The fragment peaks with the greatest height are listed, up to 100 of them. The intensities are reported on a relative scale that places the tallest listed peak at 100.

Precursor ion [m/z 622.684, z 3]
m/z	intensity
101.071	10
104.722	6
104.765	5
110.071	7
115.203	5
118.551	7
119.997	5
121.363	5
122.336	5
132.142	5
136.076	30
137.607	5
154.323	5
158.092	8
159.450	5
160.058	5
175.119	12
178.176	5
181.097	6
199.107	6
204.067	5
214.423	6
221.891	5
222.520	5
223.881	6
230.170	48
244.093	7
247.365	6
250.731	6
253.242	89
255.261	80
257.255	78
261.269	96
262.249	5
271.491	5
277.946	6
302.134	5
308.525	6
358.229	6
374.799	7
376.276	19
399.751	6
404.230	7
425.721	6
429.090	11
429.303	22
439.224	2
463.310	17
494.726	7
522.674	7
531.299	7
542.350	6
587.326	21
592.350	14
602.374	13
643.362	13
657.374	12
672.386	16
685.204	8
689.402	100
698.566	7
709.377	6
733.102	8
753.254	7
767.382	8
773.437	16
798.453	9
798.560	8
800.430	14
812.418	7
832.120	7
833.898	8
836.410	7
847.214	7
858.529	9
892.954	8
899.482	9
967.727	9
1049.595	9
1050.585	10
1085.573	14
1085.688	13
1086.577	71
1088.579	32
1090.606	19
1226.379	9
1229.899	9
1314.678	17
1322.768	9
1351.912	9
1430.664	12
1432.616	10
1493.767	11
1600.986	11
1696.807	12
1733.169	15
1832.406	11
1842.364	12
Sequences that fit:
* AK[+229.1629]NETLYQPESK[+229.1629] (very strong)
PTMs: a TMT 6/10/11-plex tag on K2 and a TMT 6/10/11-plex tag on K12 | Elemental formula: C77[13C]8H138N18[15N]2O26 | Monoisotopic mass: 1865.0300 Da | Bond coverage: 8 of 11 | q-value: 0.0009 | From protein: Uncharacterized protein (MGAL_10B084806, A0A8B6GUZ7) | Residues: 92-103 | Observed mass: 1865.030 Da | Residues the ladder does not order: A1-K2, N3-E4, L6-Y7
Peak assignments: Q immonium 101.071 | Y immonium 136.076 | intact tag 230.170 | y1 376.276 | b2 429.303 | y2 463.310 | y3 592.350 | b4 672.386 | y4 689.402 | b5 773.437 | y5-NH3 800.430 | b7 1049.595

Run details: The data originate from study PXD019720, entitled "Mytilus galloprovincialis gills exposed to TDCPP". Source species: Mytilus galloprovincialis. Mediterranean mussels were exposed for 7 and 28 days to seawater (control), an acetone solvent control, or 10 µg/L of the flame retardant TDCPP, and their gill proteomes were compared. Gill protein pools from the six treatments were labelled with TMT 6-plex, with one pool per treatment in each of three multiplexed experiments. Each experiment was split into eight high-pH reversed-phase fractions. Digested with trypsin. Instrument | LTQ Orbitrap Elite.